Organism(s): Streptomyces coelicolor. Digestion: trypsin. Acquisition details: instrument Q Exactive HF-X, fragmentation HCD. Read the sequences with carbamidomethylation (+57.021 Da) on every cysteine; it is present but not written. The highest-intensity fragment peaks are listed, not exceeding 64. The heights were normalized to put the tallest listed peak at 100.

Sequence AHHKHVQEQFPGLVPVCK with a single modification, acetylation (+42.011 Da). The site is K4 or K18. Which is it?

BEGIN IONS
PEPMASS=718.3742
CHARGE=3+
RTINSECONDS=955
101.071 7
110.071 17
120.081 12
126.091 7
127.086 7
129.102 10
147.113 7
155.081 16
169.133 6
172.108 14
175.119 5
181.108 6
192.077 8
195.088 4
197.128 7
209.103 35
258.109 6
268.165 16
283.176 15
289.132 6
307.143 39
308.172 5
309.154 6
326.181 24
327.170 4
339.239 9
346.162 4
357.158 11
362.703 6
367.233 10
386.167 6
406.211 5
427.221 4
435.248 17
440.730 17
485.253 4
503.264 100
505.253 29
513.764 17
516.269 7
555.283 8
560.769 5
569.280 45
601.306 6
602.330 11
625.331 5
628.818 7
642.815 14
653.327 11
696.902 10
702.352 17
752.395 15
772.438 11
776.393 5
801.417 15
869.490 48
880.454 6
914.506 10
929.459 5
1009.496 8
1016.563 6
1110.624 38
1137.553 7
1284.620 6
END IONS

The peptide is AHHK[Acetyl]HVQEQFPGLVPVCK; the site is K4. Placement on K4 fits y4 at 503.264, b9^2 at 569.280 and y8 at 869.490; placement on K18 does not.

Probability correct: 0.99
Fragment assignments: y4 503.264; y8 869.490; b9^2 569.280; y2 307.143; b2 209.103; b8^2 505.253; y8^2 435.248; b7^2 440.730; H immonium 110.071; internal-PGL 268.165; internal-PG 155.081; b6 752.395; b10^2 642.815; F immonium 120.081; b5 653.327; y5 602.330; y7 772.438; internal-PVC 357.158; internal-PGLV 367.233; y1-H2O 129.102; b8 1009.496; K(ac)-NH3 immonium 126.091; internal-PG-CO 127.086; internal-VP 197.128; b4 516.269; b9 1137.553; y11-NH3^2 628.818; Q immonium 101.071; y1 147.113; b10 1284.620; b7 880.454; a2 181.108; internal-QEQ 386.167; y9 1016.563; y2-H2O 289.132; internal-QE 258.109; internal-VP-CO 169.133; a5 625.331; b13^2 776.393; internal-HK[Acetyl] 308.172; b9-NH3^2 560.769; y3 406.211; b3 346.162; y4-H2O 485.253; b5^2 327.170